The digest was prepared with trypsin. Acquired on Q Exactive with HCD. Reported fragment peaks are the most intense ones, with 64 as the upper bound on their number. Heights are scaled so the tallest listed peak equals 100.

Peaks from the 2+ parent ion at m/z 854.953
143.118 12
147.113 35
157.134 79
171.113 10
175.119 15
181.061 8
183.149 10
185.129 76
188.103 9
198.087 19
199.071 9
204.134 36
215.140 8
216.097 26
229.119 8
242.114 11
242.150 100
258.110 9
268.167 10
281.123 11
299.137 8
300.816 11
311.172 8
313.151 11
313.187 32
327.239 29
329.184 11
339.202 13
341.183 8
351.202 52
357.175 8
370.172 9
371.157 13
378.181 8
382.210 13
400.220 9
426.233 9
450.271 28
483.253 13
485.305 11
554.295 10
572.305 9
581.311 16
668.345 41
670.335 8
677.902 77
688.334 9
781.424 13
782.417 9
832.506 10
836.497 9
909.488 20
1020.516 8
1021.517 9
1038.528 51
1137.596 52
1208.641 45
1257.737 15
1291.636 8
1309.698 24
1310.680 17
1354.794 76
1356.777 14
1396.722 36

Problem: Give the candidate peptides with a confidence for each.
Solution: ALQSTAVEQISMVFGK
Est. probability: 0.99

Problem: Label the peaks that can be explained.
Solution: 143.12 [int(AV-CO)], 147.11 [y1], 157.13 [a2], 171.11 [int(AV)], 185.13 [b2], 188.10 [int(QS-CO)], 198.09 [int(QS-H2O)], 204.13 [y2], 216.10 [int(QS)], 229.12 [int(VE)], 242.15 [int(LQ)], 258.11 [int(EQ)], 311.17 [int(LQS-H2O)], 313.19 [b3], 329.18 [int(LQS)], 351.20 [y3], 357.18 [int(VEQ)], 382.21 [b4-H2O], 400.22 [b4], 450.27 [y4], 483.25 [b5-H2O], 554.30 [b6-H2O], 572.31 [b6], 581.31 [y5], 668.35 [y6], 781.42 [y7], 782.42 [b8-H2O], 909.49 [y8], 1020.52 [y9-H2O], 1021.52 [y9-NH3], 1038.53 [y9], 1137.60 [y10], 1208.64 [y11], 1309.70 [y12], 1396.72 [y13]

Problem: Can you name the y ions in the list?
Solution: y1, y2, y3, y4, y5, y6, y7, y8, y9, y10, y11, y12 and y13.